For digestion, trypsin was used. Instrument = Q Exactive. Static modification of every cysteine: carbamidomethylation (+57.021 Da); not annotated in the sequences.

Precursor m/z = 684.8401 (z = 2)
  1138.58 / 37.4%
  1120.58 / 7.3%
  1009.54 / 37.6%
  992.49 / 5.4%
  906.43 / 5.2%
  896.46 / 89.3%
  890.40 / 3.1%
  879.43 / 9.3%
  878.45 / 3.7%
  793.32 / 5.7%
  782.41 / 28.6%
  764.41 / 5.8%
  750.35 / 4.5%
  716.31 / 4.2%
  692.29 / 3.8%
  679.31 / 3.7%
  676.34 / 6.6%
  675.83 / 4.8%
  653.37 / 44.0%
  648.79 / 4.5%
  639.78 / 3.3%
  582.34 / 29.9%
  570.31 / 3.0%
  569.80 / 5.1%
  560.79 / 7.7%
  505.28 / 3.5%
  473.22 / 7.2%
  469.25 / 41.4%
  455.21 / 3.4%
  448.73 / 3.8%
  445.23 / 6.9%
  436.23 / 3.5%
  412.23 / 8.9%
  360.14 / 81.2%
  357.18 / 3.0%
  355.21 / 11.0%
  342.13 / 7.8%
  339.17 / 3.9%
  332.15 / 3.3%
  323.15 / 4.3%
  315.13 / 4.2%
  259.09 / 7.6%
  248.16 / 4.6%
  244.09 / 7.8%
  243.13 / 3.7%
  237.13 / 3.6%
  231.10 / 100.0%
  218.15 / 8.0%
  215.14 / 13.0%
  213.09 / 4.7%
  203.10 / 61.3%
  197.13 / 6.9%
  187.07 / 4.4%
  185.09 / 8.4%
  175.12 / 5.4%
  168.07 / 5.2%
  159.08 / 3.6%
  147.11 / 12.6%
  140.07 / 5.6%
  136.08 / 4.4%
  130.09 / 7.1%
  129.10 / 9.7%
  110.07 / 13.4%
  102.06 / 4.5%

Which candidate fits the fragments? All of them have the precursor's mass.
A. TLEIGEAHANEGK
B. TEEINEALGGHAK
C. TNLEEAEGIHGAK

Choice B, TEEINEALGGHAK.

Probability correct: 99%
Peak annotations: 231.10 (b2) | 896.46 (y9) | 360.14 (b3) | 203.10 (a2) | 653.37 (y7) | 469.25 (y5) | 1009.54 (y10) | 1138.58 (y11) | 582.34 (y6) | 782.41 (y8) | 110.07 (immonium H) | 215.14 (int. EI-CO) | 147.11 (y1) | 355.21 (y3) | 129.10 (y1-H2O) | 879.43 (y9-NH3) | 412.23 (y4) | 218.15 (y2) | 244.09 (int. NE) | 342.13 (b3-H2O) | 560.79 (y11-H2O^2) | 259.09 (int. EE) | 1120.58 (y11-H2O) | 473.22 (b4) | 130.09 (y1-NH3) | 445.23 (a4) | 676.34 (prec-H2O^2+i) | 764.41 (y8-H2O) | 569.80 (y11^2) | 675.83 (prec-H2O^2) | 213.09 (b2-H2O) | 102.06 (immonium E) | 323.15 (int. GGHA) | 315.13 (int. NEA) | 716.31 (b6) | 339.17 (int. EIN-H2O) | 448.73 (y9^2) | 243.13 (int. EI) | 878.45 (y9-H2O) | 505.28 (y10^2) | 455.21 (b4-H2O) | 332.15 (a3) | 357.18 (int. EIN)